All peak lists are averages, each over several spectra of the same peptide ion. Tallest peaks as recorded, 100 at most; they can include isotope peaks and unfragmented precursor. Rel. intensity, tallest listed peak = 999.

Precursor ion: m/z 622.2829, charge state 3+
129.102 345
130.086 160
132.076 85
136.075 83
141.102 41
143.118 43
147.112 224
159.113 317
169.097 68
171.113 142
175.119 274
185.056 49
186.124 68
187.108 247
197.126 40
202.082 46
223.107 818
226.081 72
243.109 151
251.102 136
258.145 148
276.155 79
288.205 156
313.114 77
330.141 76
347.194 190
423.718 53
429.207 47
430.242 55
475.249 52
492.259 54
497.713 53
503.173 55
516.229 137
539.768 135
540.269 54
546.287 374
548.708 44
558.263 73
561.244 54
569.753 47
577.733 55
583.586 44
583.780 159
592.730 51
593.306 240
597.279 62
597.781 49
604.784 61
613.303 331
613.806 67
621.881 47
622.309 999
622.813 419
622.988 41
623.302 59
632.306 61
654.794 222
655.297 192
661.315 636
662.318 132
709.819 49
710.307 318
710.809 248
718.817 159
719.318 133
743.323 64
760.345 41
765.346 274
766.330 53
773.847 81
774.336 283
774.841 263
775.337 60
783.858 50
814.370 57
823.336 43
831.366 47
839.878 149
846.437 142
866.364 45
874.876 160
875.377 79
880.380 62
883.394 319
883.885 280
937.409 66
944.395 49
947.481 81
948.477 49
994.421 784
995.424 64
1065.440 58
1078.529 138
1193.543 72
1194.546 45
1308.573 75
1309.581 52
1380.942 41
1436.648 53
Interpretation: VSNQQDDMTK(cm)NAQAEK
How sure: secure
Share of listed intensity explained: 45%
Organism: Escherichia coli
Order not shown by the fragments: N3-Q4, K10-N11
Ions assigned: 129.102 y(1)-H2O; 130.086 y(1)-NH3; 147.112 y(1); 159.113 a(2); 169.097 b(2)-H2O; 187.108 b(2); 258.145 y(2)-H2O; 276.155 y(2); 330.141 int(SNQ); 347.194 y(3); 423.718 y(7)²⁺; 429.207 b(4); 475.249 y(4); 539.768 y(9)²⁺; 540.269 y(9)²⁺ 13C; 546.287 y(5); 597.279 y(10)²⁺; 597.781 y(10)²⁺ 13C; 654.794 y(11)²⁺; 655.297 y(11)²⁺ 13C; 709.819 y(12)-H2O²⁺; 710.307 y(12)-NH3²⁺; 710.809 y(12)-NH3²⁺ 13C; 718.817 y(12)²⁺; 719.318 y(12)²⁺ 13C; 773.847 y(13)-H2O²⁺; 774.336 y(13)-NH3²⁺; 774.841 y(13)-NH3²⁺ 13C; 775.337 y(13)-NH3²⁺ 13C2; 831.366 y(14)-NH3²⁺; 839.878 y(14)²⁺; 846.437 y(7); 874.876 y(15)-NH3²⁺; 875.377 y(15)-NH3²⁺ 13C; 883.394 y(15)²⁺; 883.885 y(15)²⁺ 13C; 947.481 y(8); 948.477 y(8) 13C; 1078.529 y(9); 1193.543 y(10); 1194.546 y(10) 13C; 1308.573 y(11); 1309.581 y(11) 13C; 1436.648 y(12)

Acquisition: The sample was prepared from Escherichia coli. MS/MS fragmentation: HCD.